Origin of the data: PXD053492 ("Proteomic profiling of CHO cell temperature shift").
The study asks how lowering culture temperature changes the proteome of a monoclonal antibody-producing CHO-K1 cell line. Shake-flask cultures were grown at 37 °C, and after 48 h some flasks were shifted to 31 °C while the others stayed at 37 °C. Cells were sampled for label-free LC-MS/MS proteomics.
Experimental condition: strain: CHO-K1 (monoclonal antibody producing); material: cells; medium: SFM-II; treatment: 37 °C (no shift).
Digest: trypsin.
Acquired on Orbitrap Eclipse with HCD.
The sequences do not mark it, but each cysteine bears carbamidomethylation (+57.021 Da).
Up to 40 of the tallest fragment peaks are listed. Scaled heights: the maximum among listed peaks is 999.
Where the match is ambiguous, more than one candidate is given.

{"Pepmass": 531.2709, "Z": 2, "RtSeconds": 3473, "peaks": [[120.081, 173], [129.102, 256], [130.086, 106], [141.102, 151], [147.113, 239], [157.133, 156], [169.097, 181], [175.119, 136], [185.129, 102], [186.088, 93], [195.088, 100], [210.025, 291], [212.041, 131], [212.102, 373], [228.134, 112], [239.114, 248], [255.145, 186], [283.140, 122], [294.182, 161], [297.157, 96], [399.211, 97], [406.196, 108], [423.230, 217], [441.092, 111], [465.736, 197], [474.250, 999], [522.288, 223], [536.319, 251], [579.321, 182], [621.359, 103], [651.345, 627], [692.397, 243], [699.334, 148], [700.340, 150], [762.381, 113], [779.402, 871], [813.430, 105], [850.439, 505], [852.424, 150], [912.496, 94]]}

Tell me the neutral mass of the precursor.
The expression (m/z − 1.00728) × 2 evaluates to 1060.527 Da.

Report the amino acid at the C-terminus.
R (arginine).

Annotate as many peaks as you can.
175.119 (y1 +R), 423.230 (y3 +TF), 536.319 (y4 +L), 651.345 (y5 +D), 779.402 (y6 +Q), 850.439 (y7 +A), 474.250 (y8²⁺ +P), 212.102 (b3 +GGP), 283.140 (b4 +A), 762.381 (y6-NH3), 465.736 (y8-NH3²⁺), 255.145 (a4), 141.102 (PA-CO internal), 169.097 (PA internal), 297.157 (PAQ internal), 120.081 (imm. F)

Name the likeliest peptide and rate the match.
GGPAQDLTFR
Confidence: 0.99
Other possibilities: none found

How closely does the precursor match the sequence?
Computed m/z 531.2724, giving -2.7 ppm error.